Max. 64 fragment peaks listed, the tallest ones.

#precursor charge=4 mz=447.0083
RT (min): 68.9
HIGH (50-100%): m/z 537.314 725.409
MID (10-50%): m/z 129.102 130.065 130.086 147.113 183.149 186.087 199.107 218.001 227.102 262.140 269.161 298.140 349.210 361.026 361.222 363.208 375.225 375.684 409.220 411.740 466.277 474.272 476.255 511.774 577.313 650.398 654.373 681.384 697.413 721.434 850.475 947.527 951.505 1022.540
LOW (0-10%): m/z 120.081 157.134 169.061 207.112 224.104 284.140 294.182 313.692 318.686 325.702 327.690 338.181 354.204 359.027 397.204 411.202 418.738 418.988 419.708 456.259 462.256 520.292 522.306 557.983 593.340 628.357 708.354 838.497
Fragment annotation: 147.113 -> y1 +K, 466.277 -> y3 +YR, 537.314 -> y4 +A, 269.161 -> y4++, 650.398 -> y5 +I, 325.702 -> y5++, 721.434 -> y6 +A, 361.222 -> y6++, 850.475 -> y7 +E, 947.527 -> y8 +P, 474.272 -> y8++, 557.983 -> y14+++, 418.738 -> y14++++, 838.497 -> b7, 129.102 -> y1-H2O, 130.086 -> y1-NH3, 520.292 -> y4-NH3, 375.225 -> b6-H2O++, 183.149 -> a2, 298.140 -> internal-APE, 654.373 -> internal-PIRWT, 725.409 -> internal-PIRWTA, 418.988 -> y14++++ iso1
Candidate: IPIRWTAPEAIAYRK
Est. probability: 99%
Modifications: none | Chemical formula: C84H133N23O20 | Precursor mass error: -3.1 ppm | Matched intensity: 49% | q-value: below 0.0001 | Order taken from the database: P2-A7, Y13-R14

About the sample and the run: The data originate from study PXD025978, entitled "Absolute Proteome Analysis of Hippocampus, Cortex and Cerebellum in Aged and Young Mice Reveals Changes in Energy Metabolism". The biological source of the sample is Mus musculus. The digest was prepared with trypsin. Peptides were fragmented with HCD and the spectra were recorded on Q Exactive HF.